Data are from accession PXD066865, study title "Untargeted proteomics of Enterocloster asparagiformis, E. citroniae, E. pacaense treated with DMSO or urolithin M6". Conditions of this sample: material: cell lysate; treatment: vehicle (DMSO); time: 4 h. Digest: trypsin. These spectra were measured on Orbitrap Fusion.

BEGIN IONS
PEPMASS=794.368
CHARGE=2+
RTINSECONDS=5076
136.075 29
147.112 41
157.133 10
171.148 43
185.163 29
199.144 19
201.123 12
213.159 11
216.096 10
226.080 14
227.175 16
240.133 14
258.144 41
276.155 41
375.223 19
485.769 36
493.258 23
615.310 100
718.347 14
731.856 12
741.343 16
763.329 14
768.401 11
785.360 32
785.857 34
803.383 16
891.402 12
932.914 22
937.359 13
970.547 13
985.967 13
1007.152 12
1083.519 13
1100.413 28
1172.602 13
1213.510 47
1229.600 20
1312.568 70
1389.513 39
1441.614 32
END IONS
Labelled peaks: 147.112 -> y1 +K | 276.155 -> y2 +E | 375.223 -> y3 +V | 485.769 -> y7 2+ | 1172.602 -> y9 +SD | 1229.600 -> y10 +G | 615.310 -> y10 2+ | 937.359 -> b8 | 1100.413 -> b9 +Y | 1213.510 -> b10 +L | 1312.568 -> b11 +V | 1441.614 -> b12 +E | 258.144 -> y2-H2O | 226.080 -> b2-H2O | 216.096 -> a2 | 785.360 -> precursor-H2O 2+ | 785.857 -> precursor-NH3 2+ | 185.163 -> internal LV-CO | 213.159 -> internal LV | 136.075 -> Imm-Y
Candidate: [Formyl]-NTDGSDYRYLVEK
Est. probability: 0.80
Lower-ranked matches: something unlisted, 0.20
Precursor neutral mass: 1586.721 Da